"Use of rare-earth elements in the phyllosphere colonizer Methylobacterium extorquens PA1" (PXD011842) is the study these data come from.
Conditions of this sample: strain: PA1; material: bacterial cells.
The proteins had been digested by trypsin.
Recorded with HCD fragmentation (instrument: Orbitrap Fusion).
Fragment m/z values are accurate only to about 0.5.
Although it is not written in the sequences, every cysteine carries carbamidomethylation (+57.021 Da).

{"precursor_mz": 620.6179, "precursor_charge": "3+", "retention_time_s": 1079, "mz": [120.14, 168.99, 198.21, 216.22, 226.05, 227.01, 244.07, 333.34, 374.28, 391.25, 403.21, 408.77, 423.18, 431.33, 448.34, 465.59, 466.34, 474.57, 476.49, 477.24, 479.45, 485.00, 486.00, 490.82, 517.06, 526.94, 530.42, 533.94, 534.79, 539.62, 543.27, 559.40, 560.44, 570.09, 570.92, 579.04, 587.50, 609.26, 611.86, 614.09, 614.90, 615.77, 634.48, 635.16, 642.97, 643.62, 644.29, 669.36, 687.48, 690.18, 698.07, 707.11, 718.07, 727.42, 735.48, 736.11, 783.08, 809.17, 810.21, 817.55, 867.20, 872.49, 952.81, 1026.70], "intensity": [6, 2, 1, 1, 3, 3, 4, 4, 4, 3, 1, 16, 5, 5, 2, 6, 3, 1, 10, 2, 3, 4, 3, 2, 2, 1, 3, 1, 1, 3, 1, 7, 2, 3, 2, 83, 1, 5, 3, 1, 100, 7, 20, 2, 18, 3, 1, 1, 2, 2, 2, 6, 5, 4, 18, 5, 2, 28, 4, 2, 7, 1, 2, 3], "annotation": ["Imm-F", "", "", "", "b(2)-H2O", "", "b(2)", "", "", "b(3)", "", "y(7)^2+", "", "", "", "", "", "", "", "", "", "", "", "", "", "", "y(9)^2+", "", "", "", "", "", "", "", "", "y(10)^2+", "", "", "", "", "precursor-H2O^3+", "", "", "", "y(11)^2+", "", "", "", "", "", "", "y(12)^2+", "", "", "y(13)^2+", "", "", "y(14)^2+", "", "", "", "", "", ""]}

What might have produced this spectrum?
QDFGQQPQDGRENQGR (firm, 99%)